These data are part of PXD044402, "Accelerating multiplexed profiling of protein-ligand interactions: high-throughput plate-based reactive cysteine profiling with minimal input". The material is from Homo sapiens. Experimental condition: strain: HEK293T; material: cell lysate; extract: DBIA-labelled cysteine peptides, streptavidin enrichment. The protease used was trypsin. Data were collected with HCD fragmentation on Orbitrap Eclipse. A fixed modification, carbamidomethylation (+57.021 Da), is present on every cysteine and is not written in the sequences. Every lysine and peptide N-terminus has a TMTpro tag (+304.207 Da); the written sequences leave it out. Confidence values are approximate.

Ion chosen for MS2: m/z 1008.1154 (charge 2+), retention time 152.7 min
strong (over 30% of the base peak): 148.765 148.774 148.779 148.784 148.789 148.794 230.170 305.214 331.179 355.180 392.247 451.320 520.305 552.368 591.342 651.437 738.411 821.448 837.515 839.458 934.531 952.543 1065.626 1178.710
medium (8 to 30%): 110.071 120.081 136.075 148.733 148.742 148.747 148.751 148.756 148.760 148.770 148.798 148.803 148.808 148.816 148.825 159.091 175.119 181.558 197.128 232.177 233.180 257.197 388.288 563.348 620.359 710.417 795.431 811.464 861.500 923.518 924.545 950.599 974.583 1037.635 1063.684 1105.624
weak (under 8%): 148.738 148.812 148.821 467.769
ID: SQAFTLLLWVTK (prob. 99%)
PTMs: only the fixed ones
Elemental formula: C84[13C]14H157N17[15N]4O23
Mass error: +2.5 ppm
Matched intensity: 53%
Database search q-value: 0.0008
Taxon: Homo sapiens
Precursor neutral mass: 2014.216 Da
Peak assignments: 1065.626 [b7], 839.458 [b5], 952.543 [b6], 738.411 [b4], 591.342 [b3], 552.368 [y2], 451.320 [y1], 520.305 [b2], 651.437 [y3], 821.448 [b5-H2O], 1178.710 [b8], 305.214 [whole tag], 934.531 [b6-H2O], 837.515 [y4], 392.247 [b1], 563.348 [a3], 120.081 [Imm-F], 710.417 [a4], 924.545 [a6], 950.599 [y5], 159.091 [Imm-W], 1063.684 [y6], 1037.635 [a7], 811.464 [a5]